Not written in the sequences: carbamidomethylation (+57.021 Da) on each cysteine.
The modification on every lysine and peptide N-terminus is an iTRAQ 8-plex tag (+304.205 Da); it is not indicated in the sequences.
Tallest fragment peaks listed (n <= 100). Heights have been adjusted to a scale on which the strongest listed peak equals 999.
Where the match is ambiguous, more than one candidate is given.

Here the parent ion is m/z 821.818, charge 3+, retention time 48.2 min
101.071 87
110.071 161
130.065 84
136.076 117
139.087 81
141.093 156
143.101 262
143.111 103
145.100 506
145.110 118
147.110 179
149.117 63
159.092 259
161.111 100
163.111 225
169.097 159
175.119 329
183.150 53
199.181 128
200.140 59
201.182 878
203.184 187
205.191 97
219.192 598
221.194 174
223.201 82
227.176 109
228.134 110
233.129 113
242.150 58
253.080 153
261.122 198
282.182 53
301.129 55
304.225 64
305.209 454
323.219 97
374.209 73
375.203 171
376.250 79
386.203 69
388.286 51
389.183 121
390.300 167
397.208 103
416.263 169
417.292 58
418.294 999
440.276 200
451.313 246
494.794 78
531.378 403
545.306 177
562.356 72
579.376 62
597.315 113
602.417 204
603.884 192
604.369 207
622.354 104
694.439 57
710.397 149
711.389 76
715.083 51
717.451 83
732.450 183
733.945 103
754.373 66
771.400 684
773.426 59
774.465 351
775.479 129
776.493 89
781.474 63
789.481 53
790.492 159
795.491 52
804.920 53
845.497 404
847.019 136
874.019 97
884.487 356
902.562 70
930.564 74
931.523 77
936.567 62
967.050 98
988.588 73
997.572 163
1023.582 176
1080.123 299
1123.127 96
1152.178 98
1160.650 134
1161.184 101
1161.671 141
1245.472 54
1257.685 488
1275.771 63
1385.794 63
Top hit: ILAGDKPYILPEELQR, 0.99
Species: Penaeus vannamei; Residues whose order the peaks leave open: G4-D5, P11-E12, L14-Q15
Assignments: 101.071 = immonium Q | 136.076 = immonium Y | 175.119 = y1 | 242.150 = int(LAG) | 374.209 = int(PYI) | 386.203 = y6 2+ | 390.300 = a1 | 416.263 = y3 | 418.294 = b1 | 531.378 = b2 | 545.306 = y4 | 602.417 = b3 | 603.884 = b6 2+ | 733.945 = b8 2+ | 754.373 = y6-NH3 | 771.400 = y6 | 774.465 = b5 | 781.474 = b9-H2O 2+ | 790.492 = b9 2+ | 845.497 = y11 2+ | 847.019 = b10 2+ | 884.487 = y7 | 931.523 = y13 2+ | 967.050 = y14 2+ | 997.572 = y8 | 1023.582 = y15 2+ | 1160.650 = y9 | 1257.685 = y10

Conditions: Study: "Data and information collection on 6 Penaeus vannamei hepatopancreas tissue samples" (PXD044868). The sample is from Penaeus vannamei. Conditions of this sample: material: hepatopancreas; treatment: white spot syndrome virus infection; time: 12 h post infection. Digested with trypsin. The measurements were made on Q Exactive HF.